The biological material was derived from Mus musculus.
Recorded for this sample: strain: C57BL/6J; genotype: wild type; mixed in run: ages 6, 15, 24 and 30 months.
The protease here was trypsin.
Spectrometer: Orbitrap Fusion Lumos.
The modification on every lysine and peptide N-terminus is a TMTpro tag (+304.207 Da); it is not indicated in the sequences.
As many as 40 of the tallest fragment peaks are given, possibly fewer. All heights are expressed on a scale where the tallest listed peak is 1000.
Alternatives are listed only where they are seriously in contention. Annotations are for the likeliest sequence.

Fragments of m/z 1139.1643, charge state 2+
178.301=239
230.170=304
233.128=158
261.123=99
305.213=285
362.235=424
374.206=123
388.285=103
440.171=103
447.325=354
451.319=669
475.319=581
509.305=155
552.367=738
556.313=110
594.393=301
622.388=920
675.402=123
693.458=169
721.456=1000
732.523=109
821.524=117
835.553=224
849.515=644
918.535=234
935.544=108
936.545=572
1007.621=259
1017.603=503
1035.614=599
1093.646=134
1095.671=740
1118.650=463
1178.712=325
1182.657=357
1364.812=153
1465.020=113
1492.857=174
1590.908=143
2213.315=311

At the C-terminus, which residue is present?
That is lysine (K).

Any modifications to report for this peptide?
Yes, oxidation on M8.

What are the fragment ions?
451.319 = y1 | 552.367 = y2 | 835.553 = y5 | 1095.671 = y7 | 362.235 = b1 | 475.319 = b2 | 622.388 = b3 | 721.456 = b4 | 849.515 = b5 | 936.545 = b6 | 1035.614 = b7 | 1182.657 = b8 | 1178.712 = y8-CH4SO | 1364.812 = y10-CH4SO | 918.535 = b6-H2O | 1017.603 = b7-H2O | 1118.650 = b8-CH4SO | 447.325 = a2 | 594.393 = a3 | 693.458 = a4 | 821.524 = a5 | 1007.621 = a7 | 233.128 = int PY-CO | 261.123 = int PY | 374.206 = int PYL | 305.213 = tag ion

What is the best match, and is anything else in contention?
GIFVQSVM[+15.9949]PYLVATK
Probability: 99%

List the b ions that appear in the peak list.
b1, b2, b3, b4, b5, b6, b7 and b8.